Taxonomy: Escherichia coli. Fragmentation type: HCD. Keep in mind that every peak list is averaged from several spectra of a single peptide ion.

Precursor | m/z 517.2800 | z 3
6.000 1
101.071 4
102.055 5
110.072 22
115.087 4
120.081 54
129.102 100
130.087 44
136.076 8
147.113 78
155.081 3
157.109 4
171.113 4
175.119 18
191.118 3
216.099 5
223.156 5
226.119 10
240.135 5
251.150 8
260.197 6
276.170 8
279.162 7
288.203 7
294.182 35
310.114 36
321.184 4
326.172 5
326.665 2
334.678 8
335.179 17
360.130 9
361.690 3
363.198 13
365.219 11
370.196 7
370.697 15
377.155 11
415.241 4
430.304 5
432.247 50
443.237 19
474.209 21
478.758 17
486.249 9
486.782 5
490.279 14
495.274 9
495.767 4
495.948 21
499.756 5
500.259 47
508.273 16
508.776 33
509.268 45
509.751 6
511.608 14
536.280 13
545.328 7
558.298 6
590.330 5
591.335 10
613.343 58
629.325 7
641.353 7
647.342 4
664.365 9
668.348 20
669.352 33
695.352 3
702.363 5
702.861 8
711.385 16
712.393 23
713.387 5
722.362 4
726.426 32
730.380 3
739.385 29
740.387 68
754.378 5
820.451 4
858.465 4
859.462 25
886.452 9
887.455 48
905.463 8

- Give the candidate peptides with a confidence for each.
  1. KQETAATM[Oxidation]KDVALK - 0.99

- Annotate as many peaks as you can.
  y1-H2O (129.102); y1 (147.113); b2-H2O++ (120.081); y1-NH3 (130.087); precursor-CH4SO+++ (495.948); precursor-NH3+++ (511.608); y13-NH3++ (702.861); b6 (629.325); y5 (545.328); y2 (260.197); b5 (558.298); y4 (430.304); b2-NH3 (240.135); b13++ (702.363); immonium E (102.055); y12++ (647.342); immonium Q (101.071); y7 (820.451); b7 (730.380)